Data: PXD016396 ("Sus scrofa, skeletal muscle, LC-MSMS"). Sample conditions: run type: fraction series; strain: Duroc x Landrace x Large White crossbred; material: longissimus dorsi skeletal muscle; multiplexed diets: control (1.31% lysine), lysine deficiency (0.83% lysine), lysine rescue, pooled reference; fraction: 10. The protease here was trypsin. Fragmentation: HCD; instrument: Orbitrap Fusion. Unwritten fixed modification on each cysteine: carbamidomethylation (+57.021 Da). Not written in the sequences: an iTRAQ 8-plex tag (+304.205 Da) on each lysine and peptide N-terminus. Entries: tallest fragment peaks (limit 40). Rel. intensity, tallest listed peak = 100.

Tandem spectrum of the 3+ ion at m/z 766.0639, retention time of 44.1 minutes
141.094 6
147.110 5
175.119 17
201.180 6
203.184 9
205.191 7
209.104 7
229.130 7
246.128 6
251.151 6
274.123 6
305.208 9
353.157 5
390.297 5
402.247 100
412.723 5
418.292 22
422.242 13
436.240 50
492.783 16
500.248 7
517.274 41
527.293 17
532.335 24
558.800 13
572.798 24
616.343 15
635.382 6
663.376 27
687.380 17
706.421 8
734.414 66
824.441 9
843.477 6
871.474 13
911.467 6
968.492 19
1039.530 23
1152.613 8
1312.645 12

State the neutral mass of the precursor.
2295.170 Da. Working: subtract the proton mass 1.00728 from the m/z, then multiply by 3.

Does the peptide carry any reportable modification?
Yes; deamidation on N15.

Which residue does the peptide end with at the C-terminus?
Arginine, R.

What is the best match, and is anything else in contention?
INMAHLCIAGSHAVN[Deamidated]GVAR
Conf.: confident, 99%

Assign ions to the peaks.
175.12 y1 +R, 402.25 y4 +GVA, 517.27 y5 +N[Deamidated], 616.34 y6 +V, 687.38 y7 +A, 824.44 y8 +H, 412.72 y8++, 911.47 y9 +S, 968.49 y10 +G, 1039.53 y11 +A, 1152.61 y12 +I, 1312.65 y13 +C, 418.29 b1 +I, 532.34 b2 +N, 663.38 b3 +M, 734.41 b4 +A, 871.47 b5 +H, 436.24 b5++, 492.78 b6++ +L, 572.80 b7++ +C, 229.13 y2-NH3, 500.25 y5-NH3, 390.30 a1, 635.38 a3, 706.42 a4, 843.48 a5, 209.10 AH internal, 246.13 LC-CO internal, 251.15 HL internal, 274.12 LC internal, 353.16 AGSH internal